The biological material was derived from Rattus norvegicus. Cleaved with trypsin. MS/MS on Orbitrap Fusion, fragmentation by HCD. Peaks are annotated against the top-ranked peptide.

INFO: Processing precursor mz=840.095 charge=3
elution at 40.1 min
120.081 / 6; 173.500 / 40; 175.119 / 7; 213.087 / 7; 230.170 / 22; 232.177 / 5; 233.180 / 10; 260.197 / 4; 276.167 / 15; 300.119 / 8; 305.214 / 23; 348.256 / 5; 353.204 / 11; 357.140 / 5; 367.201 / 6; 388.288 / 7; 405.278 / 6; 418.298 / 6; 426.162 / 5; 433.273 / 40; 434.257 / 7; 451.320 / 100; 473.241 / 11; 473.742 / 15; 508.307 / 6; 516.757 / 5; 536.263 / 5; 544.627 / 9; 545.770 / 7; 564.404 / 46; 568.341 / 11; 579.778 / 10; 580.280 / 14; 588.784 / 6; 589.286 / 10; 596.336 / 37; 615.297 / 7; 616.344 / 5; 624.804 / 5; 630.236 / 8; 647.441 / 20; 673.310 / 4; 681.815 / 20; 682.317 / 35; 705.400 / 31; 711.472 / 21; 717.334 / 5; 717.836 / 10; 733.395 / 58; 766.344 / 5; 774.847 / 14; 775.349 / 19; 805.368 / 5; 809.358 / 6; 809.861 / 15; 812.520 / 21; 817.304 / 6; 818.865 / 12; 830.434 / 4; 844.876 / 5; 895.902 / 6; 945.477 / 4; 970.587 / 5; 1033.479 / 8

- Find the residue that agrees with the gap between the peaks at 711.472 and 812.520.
  The match is threonine (T): gap 101.048, residue mass 101.048.

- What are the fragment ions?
  451.320 y1
564.404 y2
711.472 y3
812.520 y4
970.587 y6
433.273 b1
596.336 b2
733.395 b3
367.201 b3(2+)
945.477 b5
473.241 b5(2+)
516.757 b6(2+)
588.784 b8(2+)
681.815 b10(2+)
717.334 b11(2+)
774.847 b12(2+)
536.263 b7-18(2+)
579.778 b8-18(2+)
615.297 b9-18(2+)
809.358 b13-18(2+)
844.876 b14-18(2+)
405.278 a1
568.341 a2
705.400 a3
213.087 internal-PD
300.119 internal-PDS
357.140 internal-PDSG
120.081 immonium F
305.214 cleaved tag
580.280 b8-18(2+) isotope
775.349 b12(2+) isotope

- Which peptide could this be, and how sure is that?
  * (tmtpro)-QYHPDSGSADADSATFIK(tmtpro) (confidence 99%)

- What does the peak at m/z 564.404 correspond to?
  The ion y2 accounts for m/z 564.404: the last 2 residues (IK), charge 1+.

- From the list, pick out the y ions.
  y1, y2, y3, y4 and y6.

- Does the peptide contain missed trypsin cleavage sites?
  None were missed.

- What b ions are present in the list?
  b1, b2, b3, b5, b6, b8, b10, b11 and b12.